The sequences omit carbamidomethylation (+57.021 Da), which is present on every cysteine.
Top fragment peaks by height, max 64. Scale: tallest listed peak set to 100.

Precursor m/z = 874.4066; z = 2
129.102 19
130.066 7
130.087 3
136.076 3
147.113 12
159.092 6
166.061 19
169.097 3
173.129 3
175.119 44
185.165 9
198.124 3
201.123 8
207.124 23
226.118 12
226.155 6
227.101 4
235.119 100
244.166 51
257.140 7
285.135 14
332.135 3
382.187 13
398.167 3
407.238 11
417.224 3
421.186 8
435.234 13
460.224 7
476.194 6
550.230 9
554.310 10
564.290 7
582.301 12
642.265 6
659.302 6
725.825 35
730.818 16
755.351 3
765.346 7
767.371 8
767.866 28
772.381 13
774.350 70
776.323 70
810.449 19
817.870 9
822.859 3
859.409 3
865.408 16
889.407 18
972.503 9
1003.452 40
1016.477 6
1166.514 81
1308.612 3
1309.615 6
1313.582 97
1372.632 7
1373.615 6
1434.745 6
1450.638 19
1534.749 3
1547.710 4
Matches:
  LSPHFYNLPEEMDR, very strong
Modifications: none
Precursor error: -2.8 ppm
Share of listed intensity explained: 72%
Bond coverage: 11 of 13
Protein match: Aminotransferase, class V (MXAN_1570, Q1DC01)
Location: 355-368
Organism: Myxococcus xanthus
Order taken from the database: P9-E10, M12-D13
Peak labels: y1 = 175.119, y3 = 421.186, y4 = 550.230, y6 = 776.323, y7 = 889.407, y8 = 1003.452, y9 = 1166.514, y10 = 1313.582, y11 = 1450.638, y11^2+ = 725.825, y12^2+ = 774.350, y13^2+ = 817.870, b2 = 201.123, b4 = 435.234, b5 = 582.301, b7 = 859.409, y12-H2O^2+ = 765.346, b4-H2O = 417.224, b5-H2O = 564.290, b11-H2O = 1309.615, a2 = 173.129, a4 = 407.238, a5 = 554.310, parent-H2O^2+ = 865.408, int PH-CO = 207.124, int PE = 227.101, int PH = 235.119, int HF-CO = 257.140, int HF = 285.135, int PHF = 382.187, int PHFYNL = 772.381, imm Y = 136.076

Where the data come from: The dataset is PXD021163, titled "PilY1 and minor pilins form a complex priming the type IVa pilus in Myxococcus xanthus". Sampled organism(s): Myxococcus xanthus DK 1622. Sample conditions: strain: DK1622 derivative. The proteins were cleaved with trypsin. Instrument: Q Exactive.